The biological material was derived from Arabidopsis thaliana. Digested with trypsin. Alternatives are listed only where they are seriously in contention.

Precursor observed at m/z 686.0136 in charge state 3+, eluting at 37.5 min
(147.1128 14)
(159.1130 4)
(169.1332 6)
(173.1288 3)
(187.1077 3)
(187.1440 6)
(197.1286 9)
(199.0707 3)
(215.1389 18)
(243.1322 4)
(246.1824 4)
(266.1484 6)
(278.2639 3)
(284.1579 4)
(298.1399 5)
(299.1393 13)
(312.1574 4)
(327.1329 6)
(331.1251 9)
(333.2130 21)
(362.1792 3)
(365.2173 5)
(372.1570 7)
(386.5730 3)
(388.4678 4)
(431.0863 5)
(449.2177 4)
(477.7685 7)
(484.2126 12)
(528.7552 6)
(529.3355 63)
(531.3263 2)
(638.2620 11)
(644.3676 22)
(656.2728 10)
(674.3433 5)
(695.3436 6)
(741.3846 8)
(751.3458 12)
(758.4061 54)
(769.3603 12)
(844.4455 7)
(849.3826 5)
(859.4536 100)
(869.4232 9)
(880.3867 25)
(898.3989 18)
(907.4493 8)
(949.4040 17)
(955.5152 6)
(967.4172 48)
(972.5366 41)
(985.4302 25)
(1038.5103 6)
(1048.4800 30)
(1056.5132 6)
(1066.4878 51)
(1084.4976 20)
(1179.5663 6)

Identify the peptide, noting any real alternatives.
{"ELM(ox)EHLESVLTNDPVSVK": "confident, 99%"}

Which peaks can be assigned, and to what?
y8 = 859.4536, y5 = 529.3355, y7 = 758.4061, b9-H2O = 1066.4878, b8-H2O = 967.4172, y9 = 972.5366, b7-H2O = 880.3867, b8 = 985.4302, y6 = 644.3676, y3 = 333.2130, b9 = 1084.4976, b7 = 898.3989, a2 = 215.1389, y1 = 147.1128, b8-H2O²⁺ = 484.2126, b6 = 769.3603, b6-H2O = 751.3458, b5-H2O = 638.2620, b5 = 656.2728, internal-PV = 197.1286, internal-TND = 331.1251, y16²⁺ = 907.4493, y7-NH3 = 741.3846, y9-H2O²⁺ = 477.7685, b3-H2O = 372.1570, b10-H2O = 1179.5663, internal-NDP = 327.1329, y9-NH3 = 955.5152, internal-PV-CO = 169.1332, internal-SV-CO = 159.1130, y2 = 246.1824, b2 = 243.1322, internal-DPV = 312.1574, a3 = 362.1792, internal-SV = 187.1077

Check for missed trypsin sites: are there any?
Zero missed sites.